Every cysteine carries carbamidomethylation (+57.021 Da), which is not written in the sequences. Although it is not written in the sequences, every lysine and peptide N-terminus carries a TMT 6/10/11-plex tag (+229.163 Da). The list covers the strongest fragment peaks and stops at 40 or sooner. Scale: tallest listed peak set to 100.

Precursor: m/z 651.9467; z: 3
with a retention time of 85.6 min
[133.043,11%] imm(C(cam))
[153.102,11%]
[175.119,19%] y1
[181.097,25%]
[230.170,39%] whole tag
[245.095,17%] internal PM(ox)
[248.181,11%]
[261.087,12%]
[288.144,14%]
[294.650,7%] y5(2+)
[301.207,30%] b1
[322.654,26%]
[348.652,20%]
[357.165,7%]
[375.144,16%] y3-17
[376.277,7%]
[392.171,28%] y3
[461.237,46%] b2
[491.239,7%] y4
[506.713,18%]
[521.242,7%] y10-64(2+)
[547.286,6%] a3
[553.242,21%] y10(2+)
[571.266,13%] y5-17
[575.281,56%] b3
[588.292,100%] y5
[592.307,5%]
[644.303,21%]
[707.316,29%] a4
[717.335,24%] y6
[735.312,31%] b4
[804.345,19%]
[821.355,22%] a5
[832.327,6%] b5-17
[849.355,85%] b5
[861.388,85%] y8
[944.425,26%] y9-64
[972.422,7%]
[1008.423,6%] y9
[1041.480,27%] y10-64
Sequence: ACNCNPM(ox)GSEPVGCR
Match confidence: near certain, 99%
Modifications: oxidation on M7 | Calculated mass: 1952.8164 Da | Precursor error: +0.9 ppm | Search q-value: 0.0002 | Species: Homo sapiens | Neutral mass: 1952.818 Da | Stretches of unproven order: G8-S9, G13-C14

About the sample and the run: The origin of the sample is Homo sapiens. Experimental condition: material: lung tissue; clinical group: never-smoker lung adenocarcinoma without EGFR or ALK alteration; extract: tryptic peptides, high-pH reversed-phase fraction, global proteome; fraction: 16. The protease here was trypsin. Tandem mass spectra were obtained on Q Exactive by means of HCD fragmentation.